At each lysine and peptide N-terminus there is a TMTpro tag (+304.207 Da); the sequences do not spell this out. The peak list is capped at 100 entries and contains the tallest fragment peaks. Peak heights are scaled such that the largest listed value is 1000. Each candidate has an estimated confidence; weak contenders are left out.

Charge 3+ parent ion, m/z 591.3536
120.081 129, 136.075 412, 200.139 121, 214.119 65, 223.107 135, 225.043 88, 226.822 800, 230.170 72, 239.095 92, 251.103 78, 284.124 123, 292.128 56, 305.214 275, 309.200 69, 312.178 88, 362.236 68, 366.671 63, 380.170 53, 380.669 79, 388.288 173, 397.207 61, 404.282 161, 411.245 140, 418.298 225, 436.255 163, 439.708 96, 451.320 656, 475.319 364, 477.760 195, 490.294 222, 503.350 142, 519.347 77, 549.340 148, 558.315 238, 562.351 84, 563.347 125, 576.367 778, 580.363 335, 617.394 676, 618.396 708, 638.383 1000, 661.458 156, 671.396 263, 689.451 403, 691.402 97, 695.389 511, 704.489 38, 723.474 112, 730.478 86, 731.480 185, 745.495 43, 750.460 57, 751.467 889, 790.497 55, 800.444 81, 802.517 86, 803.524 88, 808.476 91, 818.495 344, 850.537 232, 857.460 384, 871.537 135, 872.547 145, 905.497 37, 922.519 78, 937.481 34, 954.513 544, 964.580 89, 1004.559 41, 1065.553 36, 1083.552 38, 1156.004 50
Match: GIYLVNLDEK (99%)
Modified residues: only the fixed ones
Theoretical neutral mass: 1771.0377 Da
Precursor mass error: +0.7 ppm
Bonds covered: 9 of 9
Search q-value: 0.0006
Fragment annotation: {"136.075": "immonium Y", "305.214": "whole tag", "362.236": "b1", "451.320": "y1", "475.319": "b2", "562.351": "y2-H2O", "580.363": "y2", "638.383": "b3", "695.389": "y3", "723.474": "a4", "751.467": "b4", "808.476": "y4", "850.537": "b5", "905.497": "y5-NH3", "922.519": "y5", "964.580": "b6", "1004.559": "y6-NH3"}
Looks chimeric with: LTGLEPGELFVHR (3+), giving y2 312.178, y3 411.245, b2 519.347, y4 558.315, b3 576.367, y5 671.396, b4 689.451, y6 800.444, b5 818.495, y7 857.460, y8 954.513, y9 1083.552

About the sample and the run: Peptides were generated by digestion with trypsin. The instrument in this experiment was Orbitrap Fusion Lumos.